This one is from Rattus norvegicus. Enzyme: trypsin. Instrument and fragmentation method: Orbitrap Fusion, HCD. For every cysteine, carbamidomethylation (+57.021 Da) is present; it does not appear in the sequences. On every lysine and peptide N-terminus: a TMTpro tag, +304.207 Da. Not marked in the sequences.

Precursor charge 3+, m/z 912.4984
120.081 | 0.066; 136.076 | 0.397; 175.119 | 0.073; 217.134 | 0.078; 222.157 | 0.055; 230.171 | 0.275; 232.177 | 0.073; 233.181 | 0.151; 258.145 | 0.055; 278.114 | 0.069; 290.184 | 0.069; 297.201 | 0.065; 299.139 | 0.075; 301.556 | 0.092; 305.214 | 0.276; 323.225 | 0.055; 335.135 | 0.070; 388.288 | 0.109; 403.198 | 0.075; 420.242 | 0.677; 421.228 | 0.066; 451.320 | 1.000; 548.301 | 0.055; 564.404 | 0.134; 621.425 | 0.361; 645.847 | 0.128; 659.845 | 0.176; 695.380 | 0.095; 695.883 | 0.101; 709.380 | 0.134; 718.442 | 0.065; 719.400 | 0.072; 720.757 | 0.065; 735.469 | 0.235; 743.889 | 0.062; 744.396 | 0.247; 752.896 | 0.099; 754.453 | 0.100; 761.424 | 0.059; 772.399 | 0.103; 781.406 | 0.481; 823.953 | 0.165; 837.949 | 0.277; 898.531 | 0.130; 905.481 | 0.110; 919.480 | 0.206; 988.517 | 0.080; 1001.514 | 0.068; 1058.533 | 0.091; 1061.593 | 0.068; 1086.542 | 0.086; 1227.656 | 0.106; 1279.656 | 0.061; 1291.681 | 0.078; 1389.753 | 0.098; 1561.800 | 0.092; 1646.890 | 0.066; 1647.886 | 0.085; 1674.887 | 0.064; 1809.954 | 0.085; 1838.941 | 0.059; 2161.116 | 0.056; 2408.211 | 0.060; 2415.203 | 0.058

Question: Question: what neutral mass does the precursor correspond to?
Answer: The neutral mass is 2734.473 Da, from (m/z − 1.00728) × 3.

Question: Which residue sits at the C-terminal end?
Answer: K, that is, lysine.

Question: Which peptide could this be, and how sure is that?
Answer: DQGRPFQGQVSGLYYNGLK (0.99)

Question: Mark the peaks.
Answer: {"451.320": "y1", "420.242": "b1", "781.406": "b12++", "136.076": "immonium Y", "621.425": "y3", "837.949": "b13++", "305.214": "whole tag", "744.396": "b4-NH3", "735.469": "y4", "919.480": "b14++", "659.845": "b9++", "564.404": "y2", "709.380": "b10++", "898.531": "y5", "772.399": "b12-H2O++", "752.896": "b11++", "1561.800": "b12", "1086.542": "b17++", "1647.886": "a13 isotope", "988.517": "b6-NH3", "335.135": "int(YNG)", "278.114": "int(YN)", "1061.593": "y6", "120.081": "immonium F", "421.228": "b5-NH3++", "1646.890": "a13", "718.442": "y4-NH3", "1674.887": "b13", "743.889": "b11-H2O++", "761.424": "b4", "258.145": "int(SGL)", "548.301": "b2"}

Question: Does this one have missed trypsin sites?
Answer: It has none.

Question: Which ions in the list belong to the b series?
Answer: b1, b2, b4, b9, b10, b11, b12, b13, b14 and b17.

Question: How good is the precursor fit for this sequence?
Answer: Expected m/z 912.4969; deviation +1.7 ppm.